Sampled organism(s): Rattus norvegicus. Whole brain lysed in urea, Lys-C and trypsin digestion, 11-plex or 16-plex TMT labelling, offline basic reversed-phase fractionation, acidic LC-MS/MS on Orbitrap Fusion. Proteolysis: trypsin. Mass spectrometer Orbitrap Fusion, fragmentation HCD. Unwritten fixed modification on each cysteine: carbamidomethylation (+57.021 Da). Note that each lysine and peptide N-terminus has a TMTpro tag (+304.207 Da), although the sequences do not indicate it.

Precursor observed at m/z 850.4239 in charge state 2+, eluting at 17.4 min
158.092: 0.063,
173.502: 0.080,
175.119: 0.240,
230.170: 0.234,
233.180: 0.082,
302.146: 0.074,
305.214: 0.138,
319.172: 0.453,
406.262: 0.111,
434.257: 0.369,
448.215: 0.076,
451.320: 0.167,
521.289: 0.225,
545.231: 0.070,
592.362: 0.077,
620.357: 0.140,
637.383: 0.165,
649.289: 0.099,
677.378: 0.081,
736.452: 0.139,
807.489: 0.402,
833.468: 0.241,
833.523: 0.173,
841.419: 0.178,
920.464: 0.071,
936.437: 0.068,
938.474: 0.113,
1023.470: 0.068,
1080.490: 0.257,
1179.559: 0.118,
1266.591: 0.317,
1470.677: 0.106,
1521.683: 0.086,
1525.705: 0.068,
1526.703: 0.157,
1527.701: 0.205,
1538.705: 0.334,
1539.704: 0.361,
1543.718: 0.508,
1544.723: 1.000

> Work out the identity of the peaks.
158.092 -> y1-17, 175.119 -> y1, 302.146 -> y3-17, 305.214 -> cleaved tag, 319.172 -> y3, 406.262 -> a1, 434.257 -> b1, 448.215 -> y4, 521.289 -> b2, 545.231 -> y5-17, 592.362 -> a3, 620.357 -> b3, 649.289 -> y6, 677.378 -> b4, 841.419 -> p-18^2, 920.464 -> b7-18, 936.437 -> y9, 938.474 -> b7, 1023.470 -> y10, 1080.490 -> y11, 1179.559 -> y12, 1266.591 -> y13

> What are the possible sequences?
ESVGSSSISNEGSR [confident, 99%]

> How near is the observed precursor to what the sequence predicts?
The calculated m/z is 850.4245, so the error is -0.7 ppm.

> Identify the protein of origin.
ubiquitinyl hydrolase 1 (Otud7b, A0A0G2K5N0), residues 493 to 506.

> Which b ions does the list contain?
b1, b2, b3, b4 and b7.

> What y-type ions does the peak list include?
y1, y3, y4, y6, y9, y10, y11, y12 and y13.